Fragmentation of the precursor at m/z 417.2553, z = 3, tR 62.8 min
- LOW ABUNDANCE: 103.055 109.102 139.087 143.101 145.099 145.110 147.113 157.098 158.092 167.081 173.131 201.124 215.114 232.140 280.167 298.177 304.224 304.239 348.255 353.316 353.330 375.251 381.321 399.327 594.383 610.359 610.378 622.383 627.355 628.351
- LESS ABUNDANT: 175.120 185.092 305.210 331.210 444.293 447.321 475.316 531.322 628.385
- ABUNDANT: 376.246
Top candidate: no confident match
Observed mass: 1248.744 Da

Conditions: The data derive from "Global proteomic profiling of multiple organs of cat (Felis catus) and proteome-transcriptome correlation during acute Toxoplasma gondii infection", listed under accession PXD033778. Sample: Felis catus. Sample conditions: time: 7 days post-infection. The proteins underwent trypsin digestion. Instrument | TripleTOF 5600.